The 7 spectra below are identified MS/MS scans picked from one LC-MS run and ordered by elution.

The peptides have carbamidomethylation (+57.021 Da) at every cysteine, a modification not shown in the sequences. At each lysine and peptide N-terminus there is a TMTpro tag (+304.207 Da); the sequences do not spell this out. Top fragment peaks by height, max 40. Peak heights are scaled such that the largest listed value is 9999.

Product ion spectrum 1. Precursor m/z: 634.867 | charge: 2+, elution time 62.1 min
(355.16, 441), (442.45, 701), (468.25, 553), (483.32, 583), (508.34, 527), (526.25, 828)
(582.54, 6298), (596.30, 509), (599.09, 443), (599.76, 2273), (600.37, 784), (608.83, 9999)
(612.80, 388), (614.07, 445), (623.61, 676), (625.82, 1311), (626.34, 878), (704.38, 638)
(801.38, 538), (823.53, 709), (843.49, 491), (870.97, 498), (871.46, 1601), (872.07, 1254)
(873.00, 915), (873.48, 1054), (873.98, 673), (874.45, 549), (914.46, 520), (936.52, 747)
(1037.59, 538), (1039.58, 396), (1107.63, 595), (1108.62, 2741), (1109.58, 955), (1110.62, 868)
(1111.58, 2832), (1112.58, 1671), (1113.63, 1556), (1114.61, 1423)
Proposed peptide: YQLNITGR - 90%
Peak identities: y7 801.38, b1 468.25, b2 596.30, b4 823.53, b5 936.52, b6 1037.59, prec-18^2+ 625.82

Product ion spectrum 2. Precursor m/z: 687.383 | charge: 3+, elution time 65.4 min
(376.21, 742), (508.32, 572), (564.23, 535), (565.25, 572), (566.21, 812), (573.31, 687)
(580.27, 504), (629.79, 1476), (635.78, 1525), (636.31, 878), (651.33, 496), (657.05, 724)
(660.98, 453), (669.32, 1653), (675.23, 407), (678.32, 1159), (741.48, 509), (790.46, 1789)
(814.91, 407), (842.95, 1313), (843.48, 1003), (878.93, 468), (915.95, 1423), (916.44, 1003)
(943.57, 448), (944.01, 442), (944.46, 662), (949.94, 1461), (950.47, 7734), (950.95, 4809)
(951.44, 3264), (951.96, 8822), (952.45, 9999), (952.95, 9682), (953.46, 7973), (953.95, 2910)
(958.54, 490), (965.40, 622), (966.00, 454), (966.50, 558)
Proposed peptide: AGFACFVGRPNAGK - 90%
Peak identities: y2 508.32, y5 790.46, y13^2+ 842.95, b1 376.21, b3 580.27, b4 651.33, b6 958.54, b9^2+ 635.78

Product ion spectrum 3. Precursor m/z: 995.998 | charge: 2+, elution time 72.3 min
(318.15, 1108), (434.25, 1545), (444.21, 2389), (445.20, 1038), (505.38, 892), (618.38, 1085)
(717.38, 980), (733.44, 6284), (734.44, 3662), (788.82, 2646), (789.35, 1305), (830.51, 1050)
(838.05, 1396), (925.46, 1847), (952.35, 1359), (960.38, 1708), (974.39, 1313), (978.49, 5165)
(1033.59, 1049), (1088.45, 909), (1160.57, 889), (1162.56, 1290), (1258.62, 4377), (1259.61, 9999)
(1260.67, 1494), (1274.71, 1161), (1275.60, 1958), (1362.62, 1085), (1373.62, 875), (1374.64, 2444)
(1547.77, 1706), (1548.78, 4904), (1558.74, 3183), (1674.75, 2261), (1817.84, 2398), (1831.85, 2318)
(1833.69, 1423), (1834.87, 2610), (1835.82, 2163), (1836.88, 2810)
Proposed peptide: EALDGIEEVTGEPGDR - 99%
Peak identities: y4 444.21, y8 830.51, y10 1088.45, y12 1258.62, y13 1373.62, b1 434.25, b2 505.38, b3 618.38, b4 733.44, b9 1260.67, b12 1547.77, b4 13C 734.44

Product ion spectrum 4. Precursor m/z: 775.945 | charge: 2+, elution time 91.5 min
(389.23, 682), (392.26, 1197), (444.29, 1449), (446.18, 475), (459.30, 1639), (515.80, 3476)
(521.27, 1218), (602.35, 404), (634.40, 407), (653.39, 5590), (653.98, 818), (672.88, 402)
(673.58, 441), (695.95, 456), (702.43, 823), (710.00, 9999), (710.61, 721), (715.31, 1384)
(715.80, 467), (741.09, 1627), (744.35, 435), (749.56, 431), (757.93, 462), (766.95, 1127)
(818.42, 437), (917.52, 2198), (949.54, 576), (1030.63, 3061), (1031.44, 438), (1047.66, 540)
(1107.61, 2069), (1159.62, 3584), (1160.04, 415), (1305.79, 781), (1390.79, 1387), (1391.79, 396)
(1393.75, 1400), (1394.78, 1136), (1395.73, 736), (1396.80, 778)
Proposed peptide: SPLAAFTDAVVR - 90%
Peak identities: y4 444.29, y9 949.54, y11 1159.62, b1 392.26, b3 602.35, b4 673.58, b5 744.35, b8 1107.61, prec-18^2+ 766.95

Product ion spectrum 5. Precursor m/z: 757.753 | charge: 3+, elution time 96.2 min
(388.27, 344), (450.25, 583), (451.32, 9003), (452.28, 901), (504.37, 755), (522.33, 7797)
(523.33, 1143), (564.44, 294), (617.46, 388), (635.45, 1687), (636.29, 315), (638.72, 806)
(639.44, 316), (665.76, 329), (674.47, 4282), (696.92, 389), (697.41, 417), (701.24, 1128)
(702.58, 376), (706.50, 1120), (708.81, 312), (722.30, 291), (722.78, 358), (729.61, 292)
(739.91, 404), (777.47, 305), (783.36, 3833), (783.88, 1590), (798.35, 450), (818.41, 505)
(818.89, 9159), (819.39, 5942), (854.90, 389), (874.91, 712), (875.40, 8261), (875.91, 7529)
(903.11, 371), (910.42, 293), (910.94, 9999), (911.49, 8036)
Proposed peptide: QTDDAQLAEAFAALAK - 90%
Peak identities: y1 451.32, y2 522.33, y3 635.45, y4 706.50, y5 777.47, b9^2+ 638.72, b10^2+ 674.47, b12^2+ 783.36, b13^2+ 818.89, b14^2+ 875.40, b15^2+ 910.94, y2-18 504.37, y3-18 617.46, b5-17 818.41, y1 13C 452.28, y2 13C 523.33, y3 13C 636.29

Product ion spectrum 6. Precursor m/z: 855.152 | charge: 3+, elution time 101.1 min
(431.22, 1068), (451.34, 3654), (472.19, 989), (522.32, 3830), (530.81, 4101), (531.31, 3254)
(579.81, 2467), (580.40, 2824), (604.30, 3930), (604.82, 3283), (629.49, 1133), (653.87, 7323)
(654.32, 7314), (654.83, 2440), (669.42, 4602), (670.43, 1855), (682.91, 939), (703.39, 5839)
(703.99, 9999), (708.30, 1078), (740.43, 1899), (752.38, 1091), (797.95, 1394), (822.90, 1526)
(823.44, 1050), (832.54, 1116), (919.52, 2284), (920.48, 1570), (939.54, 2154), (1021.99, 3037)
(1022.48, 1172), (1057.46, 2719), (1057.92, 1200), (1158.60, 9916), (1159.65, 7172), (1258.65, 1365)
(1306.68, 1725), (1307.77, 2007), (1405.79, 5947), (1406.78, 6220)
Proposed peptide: TGDVALQAFVVPAASYFAK - 99%
Peak identities: y1 451.34, y2 522.32, y3 669.42, y4 832.54, y5 919.52, y8 1158.60, y8^2+ 579.81, y9^2+ 629.49, b6^2+ 431.22, b9^2+ 604.30, b10 1306.68, b10^2+ 653.87, b11 1405.79, b11^2+ 703.39, b14^2+ 822.90, b17^2+ 1021.99, b18^2+ 1057.46, y11^2+ or b12^2+ 752.38, y3 13C 670.43, y5 13C 920.48, y8 13C 1159.65, b11 13C 1406.78

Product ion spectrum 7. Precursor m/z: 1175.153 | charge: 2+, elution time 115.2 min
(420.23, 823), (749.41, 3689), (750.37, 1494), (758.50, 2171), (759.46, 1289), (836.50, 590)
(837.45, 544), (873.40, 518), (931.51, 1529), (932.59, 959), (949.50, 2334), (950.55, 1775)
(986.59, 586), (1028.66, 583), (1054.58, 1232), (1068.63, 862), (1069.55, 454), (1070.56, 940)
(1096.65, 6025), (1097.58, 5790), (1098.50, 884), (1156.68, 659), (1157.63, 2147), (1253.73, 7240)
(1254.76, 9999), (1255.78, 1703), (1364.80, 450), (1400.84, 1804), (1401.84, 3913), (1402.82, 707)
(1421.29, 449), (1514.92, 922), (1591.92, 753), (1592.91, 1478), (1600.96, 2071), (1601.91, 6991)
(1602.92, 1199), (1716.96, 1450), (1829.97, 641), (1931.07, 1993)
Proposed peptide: DTLDSLFPGLLDSVLAAAAR - 90%
Peak identities: y8 758.50, y9 873.40, y10 986.59, y12 1156.68, y13 1253.73, y14 1400.84, y16 1600.96, b1 420.23, b4 749.41, b5 836.50, b6 949.50, b7 1096.65, b12 1591.92, b6-18 931.51, a7 1068.63, b4 13C 750.37, y8 13C 759.46, b6-18 13C 932.59, b6 13C 950.55

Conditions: The material is from Streptomyces formicae. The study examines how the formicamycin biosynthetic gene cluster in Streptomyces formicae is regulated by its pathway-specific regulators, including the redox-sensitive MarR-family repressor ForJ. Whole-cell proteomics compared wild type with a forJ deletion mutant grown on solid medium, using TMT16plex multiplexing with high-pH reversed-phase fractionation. Conditions of this sample: material: whole-cell biomass; medium: SFM agar; time: 5 days growth. Cleaved with trypsin. Precursors were fragmented using CID; instrument: Orbitrap Eclipse. Fragment m/z values are accurate only to about 0.5.